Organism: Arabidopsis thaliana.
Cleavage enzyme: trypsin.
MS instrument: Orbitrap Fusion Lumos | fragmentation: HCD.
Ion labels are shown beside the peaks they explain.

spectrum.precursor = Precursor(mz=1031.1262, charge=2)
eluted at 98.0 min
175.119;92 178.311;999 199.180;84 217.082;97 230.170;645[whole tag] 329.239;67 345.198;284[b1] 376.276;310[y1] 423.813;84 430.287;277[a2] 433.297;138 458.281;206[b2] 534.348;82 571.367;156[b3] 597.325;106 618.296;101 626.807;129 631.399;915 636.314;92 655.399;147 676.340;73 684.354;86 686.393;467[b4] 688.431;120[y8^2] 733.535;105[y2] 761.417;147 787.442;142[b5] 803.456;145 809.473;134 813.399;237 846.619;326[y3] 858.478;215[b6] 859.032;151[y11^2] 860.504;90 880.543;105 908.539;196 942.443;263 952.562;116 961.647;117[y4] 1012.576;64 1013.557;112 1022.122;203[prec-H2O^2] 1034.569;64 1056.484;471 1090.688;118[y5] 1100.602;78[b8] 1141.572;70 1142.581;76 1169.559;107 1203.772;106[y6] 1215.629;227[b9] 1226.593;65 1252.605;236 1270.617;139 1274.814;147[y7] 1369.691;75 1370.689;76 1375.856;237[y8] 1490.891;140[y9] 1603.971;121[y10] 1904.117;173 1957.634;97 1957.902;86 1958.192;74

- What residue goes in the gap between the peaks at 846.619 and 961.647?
  The two peaks differ by 115.028; this matches aspartate (D), residue mass 115.027.

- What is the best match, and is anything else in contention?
  [TMT6plex]-DILDTAIEDIK[TMT6plex]K[TMT6plex] - 0.99

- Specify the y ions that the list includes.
  y1, y2, y3, y4, y5, y6, y7, y8, y9, y10 and y11.

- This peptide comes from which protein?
  Glycerophosphodiester phosphodiesterase GDPDL4 (GDPDL4, Q9FJ62), residues 572 to 583 (not unique: other genes encoding it, 3).

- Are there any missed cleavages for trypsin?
  Yes, 1; the enzyme did not cut after K11.